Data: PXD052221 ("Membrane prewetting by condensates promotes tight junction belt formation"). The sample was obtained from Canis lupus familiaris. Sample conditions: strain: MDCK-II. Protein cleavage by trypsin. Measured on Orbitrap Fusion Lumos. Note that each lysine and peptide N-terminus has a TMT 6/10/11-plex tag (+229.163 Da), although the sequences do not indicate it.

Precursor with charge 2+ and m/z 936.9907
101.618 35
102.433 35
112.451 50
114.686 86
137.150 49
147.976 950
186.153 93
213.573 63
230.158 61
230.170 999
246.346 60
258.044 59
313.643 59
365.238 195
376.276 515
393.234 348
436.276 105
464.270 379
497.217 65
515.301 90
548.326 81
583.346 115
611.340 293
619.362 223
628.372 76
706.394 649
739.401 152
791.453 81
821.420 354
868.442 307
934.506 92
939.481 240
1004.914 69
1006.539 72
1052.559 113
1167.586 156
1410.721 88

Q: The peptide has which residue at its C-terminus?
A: Lysine [K].

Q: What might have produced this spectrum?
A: YAFQEALN(deam)SAGDK
Confidence in the match: 0.99
Runners-up: n/a

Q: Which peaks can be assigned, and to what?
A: 376.276 [y1+]; 548.326 [y3+]; 619.362 [y4+]; 706.394 [y5+]; 821.420 [y6+]; 934.506 [y7+]; 393.234 [b1+]; 464.270 [b2+]; 611.340 [b3+]; 739.401 [b4+]; 868.442 [b5+]; 939.481 [b6+]; 1052.559 [b7+]; 1167.586 [b8+]; 365.238 [a1+]; 436.276 [a2+]; 583.346 [a3+]; 230.170 [intact tag]

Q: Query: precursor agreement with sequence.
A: We calculate m/z 936.9908, so the error is -0.1 ppm.

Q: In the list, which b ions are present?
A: b1, b2, b3, b4, b5, b6, b7 and b8.

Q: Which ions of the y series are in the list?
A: y1, y3, y4, y5, y6 and y7.